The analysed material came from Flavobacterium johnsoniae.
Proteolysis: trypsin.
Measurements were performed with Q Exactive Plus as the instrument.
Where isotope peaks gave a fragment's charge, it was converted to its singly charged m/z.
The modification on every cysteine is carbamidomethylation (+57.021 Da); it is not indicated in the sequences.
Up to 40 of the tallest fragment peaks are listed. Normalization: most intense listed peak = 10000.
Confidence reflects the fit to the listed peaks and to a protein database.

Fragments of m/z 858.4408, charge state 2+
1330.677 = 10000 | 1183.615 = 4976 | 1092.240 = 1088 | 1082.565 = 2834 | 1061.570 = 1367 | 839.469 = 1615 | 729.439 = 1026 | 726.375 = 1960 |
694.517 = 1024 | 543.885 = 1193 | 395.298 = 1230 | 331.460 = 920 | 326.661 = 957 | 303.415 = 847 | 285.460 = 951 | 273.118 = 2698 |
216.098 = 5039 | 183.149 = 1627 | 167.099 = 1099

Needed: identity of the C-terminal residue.
It is arginine (R).

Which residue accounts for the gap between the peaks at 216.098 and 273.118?
The spacing of 57.020 matches glycine (G), whose residue mass is 57.021.

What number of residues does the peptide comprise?
15 amino acid residues.

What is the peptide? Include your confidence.
NTGIFTGWISYTLSR
Match probability: 99%

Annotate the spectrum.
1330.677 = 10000 y11 | 1183.615 = 4976 y10 | 1092.240 = 1088 n/a | 1082.565 = 2834 y9 | 1061.570 = 1367 n/a | 839.469 = 1615 y7 | 729.439 = 1026 n/a | 726.375 = 1960 y6 |
694.517 = 1024 n/a | 543.885 = 1193 n/a | 395.298 = 1230 n/a | 331.460 = 920 n/a | 326.661 = 957 n/a | 303.415 = 847 n/a | 285.460 = 951 n/a | 273.118 = 2698 b3 |
216.098 = 5039 b2 | 183.149 = 1627 n/a | 167.099 = 1099 n/a

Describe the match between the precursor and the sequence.
The m/z calculates to 858.4412, so the error is -0.5 ppm.

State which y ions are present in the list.
y6, y7, y9, y10 and y11.

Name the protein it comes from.
Outer membrane receptor proteins, mostly Fe transport (SAMN05444388_103133, A0A1M5KNR4), residues 703 to 717.

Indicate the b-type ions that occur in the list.
b2 and b3.